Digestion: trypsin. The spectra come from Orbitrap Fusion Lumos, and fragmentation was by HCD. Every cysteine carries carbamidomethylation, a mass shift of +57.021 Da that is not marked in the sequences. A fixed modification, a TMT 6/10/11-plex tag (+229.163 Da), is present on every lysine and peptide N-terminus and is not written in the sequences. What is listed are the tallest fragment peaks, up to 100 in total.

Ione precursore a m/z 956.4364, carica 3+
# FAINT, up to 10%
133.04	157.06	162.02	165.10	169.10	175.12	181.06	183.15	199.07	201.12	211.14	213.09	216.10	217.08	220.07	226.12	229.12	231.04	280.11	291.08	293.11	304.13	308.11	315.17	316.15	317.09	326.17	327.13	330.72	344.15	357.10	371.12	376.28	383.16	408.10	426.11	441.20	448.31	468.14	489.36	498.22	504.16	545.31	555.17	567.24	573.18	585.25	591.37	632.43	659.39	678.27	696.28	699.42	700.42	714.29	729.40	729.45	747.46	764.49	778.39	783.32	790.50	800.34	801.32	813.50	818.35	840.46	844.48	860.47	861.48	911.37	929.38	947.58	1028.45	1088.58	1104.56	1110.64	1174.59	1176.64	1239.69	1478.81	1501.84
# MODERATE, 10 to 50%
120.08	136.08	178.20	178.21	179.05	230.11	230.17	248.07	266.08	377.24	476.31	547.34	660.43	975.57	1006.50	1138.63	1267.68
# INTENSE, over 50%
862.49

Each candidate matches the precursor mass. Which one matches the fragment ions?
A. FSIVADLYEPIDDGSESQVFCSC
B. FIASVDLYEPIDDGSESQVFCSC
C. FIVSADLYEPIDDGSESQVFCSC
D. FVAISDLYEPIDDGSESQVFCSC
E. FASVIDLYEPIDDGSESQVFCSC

FVAISDLYEPIDDGSESQVFCSC, listed as D. b and y ions matched: 10 for A, 10 for B, 10 for C, 13 for D and 10 for E.

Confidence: 0.99
Annotated peaks:
120.08 Imm-F
133.04 Imm-C(cam)
136.08 Imm-Y
179.05 y1
183.15 int. PI-CO
199.07 int. SE-H2O
201.12 int. IS
211.14 int. PI
216.10 int. SQ
217.08 int. SE
229.12 int. DL
230.17 intact tag
248.07 y2-H2O
266.08 y2
280.11 int. FC-CO
293.11 int. YE
308.11 int. FC
315.17 int. SQV
316.15 int. ISD
326.17 int. PID
344.15 int. IDD
377.24 b1
408.10 y3-H2O
426.11 y3
441.20 int. PIDD
448.31 a2
476.31 b2
498.22 int. PIDDG
547.34 b3
555.17 y4-H2O
573.18 y4
585.25 int. PIDDGS
632.43 a4
660.43 b4
729.45 b5-H2O
747.46 b5
844.48 b6-H2O
862.49 b6
947.58 a7
975.57 b7
1110.64 a8
1138.63 b8
1239.69 a9
1267.68 b9